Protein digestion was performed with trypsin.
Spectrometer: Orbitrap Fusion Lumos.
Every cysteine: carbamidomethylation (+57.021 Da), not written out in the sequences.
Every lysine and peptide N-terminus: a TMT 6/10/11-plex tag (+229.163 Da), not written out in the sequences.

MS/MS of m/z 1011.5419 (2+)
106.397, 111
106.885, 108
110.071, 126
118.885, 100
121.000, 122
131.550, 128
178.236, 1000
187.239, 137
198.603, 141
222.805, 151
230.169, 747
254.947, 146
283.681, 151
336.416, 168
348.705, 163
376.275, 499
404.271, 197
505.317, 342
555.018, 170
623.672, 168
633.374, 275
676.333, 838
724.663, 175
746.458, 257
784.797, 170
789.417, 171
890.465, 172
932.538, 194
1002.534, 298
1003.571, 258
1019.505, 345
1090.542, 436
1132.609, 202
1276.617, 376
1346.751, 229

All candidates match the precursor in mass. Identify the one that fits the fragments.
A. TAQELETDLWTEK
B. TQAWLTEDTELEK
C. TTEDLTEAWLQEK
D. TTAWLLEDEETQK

TTEDLTEAWLQEK, listed as C. The matched b and y ions number 3 for A, 2 for B, 14 for C and 1 for D.

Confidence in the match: very high, 99%
Interpreted peaks:
676.333 b4
230.169 intact tag
376.275 y1
1090.542 b8
1276.617 b9
1019.505 b7
505.317 y2
1002.534 prec-H2O(2+)
633.374 y3
1003.571 y6
746.458 y4
1346.751 y9
1132.609 y7
404.271 a2
932.538 y5
890.465 b6
789.417 b5